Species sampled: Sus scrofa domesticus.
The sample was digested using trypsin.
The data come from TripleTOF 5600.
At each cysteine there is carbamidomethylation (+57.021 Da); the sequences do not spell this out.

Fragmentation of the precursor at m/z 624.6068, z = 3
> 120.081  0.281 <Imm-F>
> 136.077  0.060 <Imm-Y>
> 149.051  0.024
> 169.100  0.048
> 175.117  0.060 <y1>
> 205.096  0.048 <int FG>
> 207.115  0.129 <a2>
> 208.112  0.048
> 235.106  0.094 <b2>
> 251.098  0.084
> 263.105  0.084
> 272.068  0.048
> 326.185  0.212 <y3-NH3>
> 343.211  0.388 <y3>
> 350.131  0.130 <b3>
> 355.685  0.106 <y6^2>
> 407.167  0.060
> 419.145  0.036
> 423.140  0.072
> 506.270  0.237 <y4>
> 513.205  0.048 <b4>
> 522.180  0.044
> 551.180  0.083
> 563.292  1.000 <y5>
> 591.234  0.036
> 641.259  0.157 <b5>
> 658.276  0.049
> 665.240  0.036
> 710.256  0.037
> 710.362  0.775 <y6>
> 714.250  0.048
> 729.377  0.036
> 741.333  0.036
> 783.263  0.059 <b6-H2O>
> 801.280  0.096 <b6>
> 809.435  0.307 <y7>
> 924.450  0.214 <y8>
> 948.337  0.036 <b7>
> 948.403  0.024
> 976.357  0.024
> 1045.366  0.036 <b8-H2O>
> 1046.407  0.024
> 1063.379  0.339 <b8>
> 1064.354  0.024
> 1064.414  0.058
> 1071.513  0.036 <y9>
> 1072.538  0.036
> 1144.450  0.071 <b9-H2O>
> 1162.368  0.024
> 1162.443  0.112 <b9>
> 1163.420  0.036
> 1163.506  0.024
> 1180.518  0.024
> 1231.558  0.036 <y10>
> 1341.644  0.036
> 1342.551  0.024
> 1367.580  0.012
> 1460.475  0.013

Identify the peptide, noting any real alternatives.
SFDYQCFDVFGYPAR
P(correct): 0.99

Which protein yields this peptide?
Disintegrin and metalloproteinase domain-containing protein 1a-like (A0A8D0SJK8), residues 547 to 561 (shared; other genes: 7).